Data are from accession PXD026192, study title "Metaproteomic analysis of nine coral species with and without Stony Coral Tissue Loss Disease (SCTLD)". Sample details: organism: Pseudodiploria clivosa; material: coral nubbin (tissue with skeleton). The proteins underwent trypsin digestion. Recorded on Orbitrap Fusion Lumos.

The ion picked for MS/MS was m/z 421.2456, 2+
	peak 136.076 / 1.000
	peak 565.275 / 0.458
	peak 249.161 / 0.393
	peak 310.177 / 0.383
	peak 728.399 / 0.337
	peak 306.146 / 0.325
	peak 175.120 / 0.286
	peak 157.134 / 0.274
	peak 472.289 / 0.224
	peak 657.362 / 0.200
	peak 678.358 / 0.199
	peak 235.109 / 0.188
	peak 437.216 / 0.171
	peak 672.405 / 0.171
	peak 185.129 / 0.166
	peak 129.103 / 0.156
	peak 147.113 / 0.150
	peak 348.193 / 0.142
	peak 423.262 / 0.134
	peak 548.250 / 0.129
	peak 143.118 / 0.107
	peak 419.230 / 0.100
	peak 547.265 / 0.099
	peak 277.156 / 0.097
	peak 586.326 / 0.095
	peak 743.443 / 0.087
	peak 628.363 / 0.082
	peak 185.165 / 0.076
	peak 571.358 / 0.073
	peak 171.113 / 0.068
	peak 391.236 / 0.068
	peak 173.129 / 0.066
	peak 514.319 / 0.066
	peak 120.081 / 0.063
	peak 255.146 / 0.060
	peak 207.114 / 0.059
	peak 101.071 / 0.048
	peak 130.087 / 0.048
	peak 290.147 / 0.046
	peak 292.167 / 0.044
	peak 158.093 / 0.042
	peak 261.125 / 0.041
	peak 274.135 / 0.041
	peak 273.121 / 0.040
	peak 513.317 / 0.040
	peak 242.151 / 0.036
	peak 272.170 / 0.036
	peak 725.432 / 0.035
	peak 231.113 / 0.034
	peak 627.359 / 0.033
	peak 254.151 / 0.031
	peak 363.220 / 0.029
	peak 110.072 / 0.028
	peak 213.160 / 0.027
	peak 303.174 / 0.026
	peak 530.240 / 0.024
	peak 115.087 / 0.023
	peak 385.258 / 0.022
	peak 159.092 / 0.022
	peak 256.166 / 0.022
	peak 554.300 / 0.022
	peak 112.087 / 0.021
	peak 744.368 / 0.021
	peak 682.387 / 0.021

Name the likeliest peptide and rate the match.
IAAYLYK
Confidence in the match: 95%

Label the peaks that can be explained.
y(1)-18 (129.103); y(1)-17 (130.087); imm(Y) (136.076); y(1) (147.113); a(2) (157.134); b(2) (185.129); b(3) (256.166); y(2)-18 (292.167); internal-AAY (306.146); y(2) (310.177); internal-AYL (348.193); a(4) (391.236); b(4) (419.230); y(3) (423.262); y(4) (586.326); y(5) (657.362); y(6) (728.399)

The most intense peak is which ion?
The signal at m/z 136.076 is annotated imm(Y): the immonium ion of tyrosine.

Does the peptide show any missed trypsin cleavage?
None.

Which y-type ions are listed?
y1, y2, y3, y4, y5 and y6.